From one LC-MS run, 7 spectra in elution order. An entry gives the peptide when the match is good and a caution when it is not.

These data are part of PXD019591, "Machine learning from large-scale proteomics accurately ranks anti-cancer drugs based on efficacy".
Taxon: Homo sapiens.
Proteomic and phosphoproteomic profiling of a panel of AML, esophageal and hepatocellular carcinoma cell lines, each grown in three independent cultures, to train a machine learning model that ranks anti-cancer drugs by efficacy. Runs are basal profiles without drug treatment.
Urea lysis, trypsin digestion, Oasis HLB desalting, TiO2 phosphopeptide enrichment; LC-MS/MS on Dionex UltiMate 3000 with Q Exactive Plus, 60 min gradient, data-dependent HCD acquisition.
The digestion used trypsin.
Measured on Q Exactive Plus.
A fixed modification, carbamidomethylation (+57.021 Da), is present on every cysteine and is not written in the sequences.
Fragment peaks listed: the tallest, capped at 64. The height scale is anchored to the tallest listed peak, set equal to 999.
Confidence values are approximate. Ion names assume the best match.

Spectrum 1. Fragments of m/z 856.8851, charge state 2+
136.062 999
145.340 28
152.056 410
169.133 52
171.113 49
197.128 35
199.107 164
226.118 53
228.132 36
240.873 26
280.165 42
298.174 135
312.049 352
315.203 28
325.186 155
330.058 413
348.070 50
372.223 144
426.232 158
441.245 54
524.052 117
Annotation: a2 171.113; b2 199.107; b3-H2O 280.165; b3 298.174; int. PVQ 325.186; y3 372.223; b4 426.232; y4-H3PO4 441.245
ID: TPVQYSQQQNS(+79.97)PQK (0.85); else none of these (0.15)
PTMs: phosphorylation on S11; Precursor mass error: -0.6 ppm; Backbone bonds with an ion: 4 of 13; Protein's organism: Homo sapiens

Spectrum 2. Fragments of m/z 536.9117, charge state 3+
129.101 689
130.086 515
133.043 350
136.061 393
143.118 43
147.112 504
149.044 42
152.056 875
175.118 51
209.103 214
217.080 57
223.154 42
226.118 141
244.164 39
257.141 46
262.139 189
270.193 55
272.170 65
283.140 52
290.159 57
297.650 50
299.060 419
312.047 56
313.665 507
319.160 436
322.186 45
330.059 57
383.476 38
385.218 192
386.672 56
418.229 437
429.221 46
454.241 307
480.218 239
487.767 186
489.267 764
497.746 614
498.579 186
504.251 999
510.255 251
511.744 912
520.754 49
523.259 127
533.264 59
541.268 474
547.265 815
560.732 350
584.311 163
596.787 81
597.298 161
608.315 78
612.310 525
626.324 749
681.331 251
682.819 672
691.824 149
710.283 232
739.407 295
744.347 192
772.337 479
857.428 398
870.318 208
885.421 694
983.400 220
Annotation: y1-H2O 129.101; y1-NH3 130.086; Imm-C(cam) 133.043; y1 147.112; int. HA 209.103; y2 262.139; b2 270.193; y6++ 313.665; y3 319.160; int. LHA 322.186; b3 385.218; b7-H3PO4++ 386.672; y4 418.229; b4-H3PO4 454.241; y5 489.267; parent-H3PO4+++ 504.251; b9-H3PO4++ 511.744; b5-H3PO4 541.268; b10-H3PO4++ 547.265; b9++ 560.732; y6-H2O 608.315; b6-H3PO4 612.310; y6 626.324; b13-H3PO4++ 682.819; b6 710.283; y7 739.407; b7-H3PO4 772.337; b7 870.318; b8-H3PO4 885.421; b8 983.400
ID: RLDS(+79.97)SACLHAVGDK (0.75); else RLDSS(+79.97)ACLHAVGDK (0.20)
Protein's organism: Homo sapiens

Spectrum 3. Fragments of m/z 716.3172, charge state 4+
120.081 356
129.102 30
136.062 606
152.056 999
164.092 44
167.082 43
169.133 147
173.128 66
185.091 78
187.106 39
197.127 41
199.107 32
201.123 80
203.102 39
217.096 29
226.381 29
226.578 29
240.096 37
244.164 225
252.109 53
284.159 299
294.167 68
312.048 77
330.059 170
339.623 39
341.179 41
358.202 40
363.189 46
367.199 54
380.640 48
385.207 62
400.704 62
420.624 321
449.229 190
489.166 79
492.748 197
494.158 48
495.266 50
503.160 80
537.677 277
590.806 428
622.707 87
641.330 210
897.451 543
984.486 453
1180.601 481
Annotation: Imm-F 120.081; y1-H2O 129.102; int. SP-H2O 167.082; int. PV-CO 169.133; int. TV-CO 173.128; int. SP 185.091; int. VS 187.106; int. PV 197.127; int. TP 199.107; int. TV 201.123; int. TT 203.102; y2 244.164; int. HN 252.109; int. PVS 284.159; b2 294.167; y3-NH3 341.179; y3 358.202; b3-H3PO4 363.189; b6-H3PO4++ 380.640; int. TPVS 385.207; y7++ 400.704; b6-H2O++ 420.624; y8++ 449.229; y9++ 492.748; b7-H2O++ 494.158; y4 495.266; b7++ 503.160; b8-H2O++ 537.677; y11++ 590.806; y12++ 641.330; y8 897.451; y9 984.486; y11 1180.601
ID: RHS(+79.97)S(+79.97)ETFSSTTTVTPVSPSFAHNPK (0.40); else RHS(+79.97)SET(+79.97)FSSTTTVTPVSPSFAHNPK (0.20); else RHSS(+79.97)ET(+79.97)FSSTTTVTPVSPSFAHNPK (0.10); else none of these (0.30)

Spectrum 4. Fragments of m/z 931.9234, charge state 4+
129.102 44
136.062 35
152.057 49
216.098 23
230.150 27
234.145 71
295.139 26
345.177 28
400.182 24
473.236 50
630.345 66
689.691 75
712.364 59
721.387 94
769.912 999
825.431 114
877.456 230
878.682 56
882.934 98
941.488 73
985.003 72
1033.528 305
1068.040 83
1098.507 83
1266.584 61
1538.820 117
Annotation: y1-H2O 129.102; int. SQ 216.098; b2 230.150; y2 234.145; b3 345.177; int. PSQS 400.182; b4 473.236; y6 630.345; y14++ 721.387; y15++ 769.912; y16-NH3++ 825.431; y17++ 877.456; y18++ 941.488; y19++ 985.003; y20++ 1033.528; y21-H3PO4++ 1068.040; b11-H3PO4 1098.507; y15 1538.820
ID: TKDQPDGSSLS(+79.97)PAQS(+79.97)PSQSQPPAASSLREPGLESK (0.60); else TKDQPDGSS(+79.97)LSPAQS(+79.97)PSQSQPPAASSLREPGLESK (0.15); else TKDQPDGS(+79.97)SLSPAQS(+79.97)PSQSQPPAASSLREPGLESK (0.15)
Protein's organism: Homo sapiens

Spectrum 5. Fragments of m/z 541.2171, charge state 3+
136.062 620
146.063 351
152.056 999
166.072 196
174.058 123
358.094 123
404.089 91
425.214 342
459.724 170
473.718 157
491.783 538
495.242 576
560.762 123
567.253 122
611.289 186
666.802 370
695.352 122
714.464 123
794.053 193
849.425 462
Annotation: a1 146.063; b1 174.058; y7++ 425.214; y8-H3PO4++ 459.724; y9-H3PO4++ 495.242; y10-H3PO4++ 560.762; y4 567.253; y11-H3PO4++ 611.289; y5 695.352; y7 849.425
ID: (+42.01)-METMAS(+79.97)PGKDNYR (0.99)
PTMs: acetylation on the N-terminus and phosphorylation on S6; Precursor mass error: -1.2 ppm; Backbone bonds with an ion: 4 of 12; Protein's organism: Homo sapiens

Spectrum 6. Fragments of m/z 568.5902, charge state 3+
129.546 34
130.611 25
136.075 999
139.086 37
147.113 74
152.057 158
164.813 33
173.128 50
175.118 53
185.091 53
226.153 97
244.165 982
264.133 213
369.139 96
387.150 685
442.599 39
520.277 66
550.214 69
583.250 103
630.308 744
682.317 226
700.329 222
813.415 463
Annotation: Imm-Y 136.075; y1 147.113; int. PS 185.091; y2-H2O 226.153; y2 244.165; b3-H3PO4 264.133; int. PSSD 387.150; y6 630.308; b7-H3PO4 700.329; b8-H3PO4 813.415
ID: S(+79.97)PPSYSVLYPSSDPK (0.45); else SPPSYS(+79.97)VLYPSSDPK (0.20); else SPPS(+79.97)YSVLYPSSDPK (0.15); else SPPSYSVLY(+79.97)PSSDPK (0.05)
Protein's organism: Homo sapiens

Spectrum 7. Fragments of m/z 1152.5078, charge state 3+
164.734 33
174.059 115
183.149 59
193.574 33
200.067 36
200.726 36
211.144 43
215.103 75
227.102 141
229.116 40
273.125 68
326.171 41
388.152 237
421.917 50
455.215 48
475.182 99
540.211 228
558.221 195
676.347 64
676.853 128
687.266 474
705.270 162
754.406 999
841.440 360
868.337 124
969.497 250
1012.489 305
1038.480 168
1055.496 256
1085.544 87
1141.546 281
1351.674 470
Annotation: b1 174.059; int. PL-CO 183.149; int. PL 211.144; int. VD 215.103; int. PE 227.102; int. EV 229.116; b2 273.125; int. PEV 326.171; b3 388.152; int. PEVE 455.215; b4 475.182; b5-H2O 558.221; y14++ 676.347; b6-H2O 687.266; b6 705.270; y7 754.406; y8 841.440; b7 868.337; y10 969.497; y12 1141.546; y14 1351.674
ID: (+42.01)-MVDSTEYEVASQPEVETS(+79.97)PLGDGASPGPEQVK (0.60); else (+42.01)-MVDSTEYEVAS(+79.97)QPEVETSPLGDGASPGPEQVK (0.25); else (+42.01)-MVDSTEYEVASQPEVET(+79.97)SPLGDGASPGPEQVK (0.05)
Protein's organism: Homo sapiens